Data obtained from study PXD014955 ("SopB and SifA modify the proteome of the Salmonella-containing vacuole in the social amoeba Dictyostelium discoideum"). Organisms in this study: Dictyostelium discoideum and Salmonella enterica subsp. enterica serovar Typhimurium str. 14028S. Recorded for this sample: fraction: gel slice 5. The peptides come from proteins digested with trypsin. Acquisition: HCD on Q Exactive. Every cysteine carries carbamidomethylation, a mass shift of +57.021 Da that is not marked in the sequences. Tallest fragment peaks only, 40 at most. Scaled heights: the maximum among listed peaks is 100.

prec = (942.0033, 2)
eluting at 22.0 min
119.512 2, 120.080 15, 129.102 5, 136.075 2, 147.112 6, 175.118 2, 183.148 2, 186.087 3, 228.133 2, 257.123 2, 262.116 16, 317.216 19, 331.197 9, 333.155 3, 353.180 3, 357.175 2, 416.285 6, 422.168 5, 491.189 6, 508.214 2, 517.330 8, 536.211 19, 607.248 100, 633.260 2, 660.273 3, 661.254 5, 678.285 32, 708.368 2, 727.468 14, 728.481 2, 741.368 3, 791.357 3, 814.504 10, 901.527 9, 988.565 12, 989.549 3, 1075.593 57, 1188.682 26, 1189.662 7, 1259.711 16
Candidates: {"QYFNAAISSSSPLTVGLK": 0.99}
Calculated mass: 1881.9836 Da | Explained intensity: 87% | Cleavages seen: 11 of 17 | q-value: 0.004 | Neutral mass: 1881.992 Da | Order not shown by the fragments: Q1-A5, P12-L13, G16-L17
Identified fragments: 147.112 -> y(1) | 317.216 -> y(3) | 416.285 -> y(4) | 517.330 -> y(5) | 727.468 -> y(7) | 814.504 -> y(8) | 901.527 -> y(9) | 988.565 -> y(10) | 1075.593 -> y(11) | 1188.682 -> y(12) | 1259.711 -> y(13) | 129.102 -> y(1)-H2O | 422.168 -> b(3)-NH3 | 536.211 -> b(4)-NH3 | 607.248 -> b(5)-NH3 | 678.285 -> b(6)-NH3 | 791.357 -> b(7)-NH3 | 186.087 -> NA internal | 257.123 -> NAA internal | 262.116 -> FN internal | 333.155 -> FNA internal | 120.080 -> immonium F | 136.075 -> immonium Y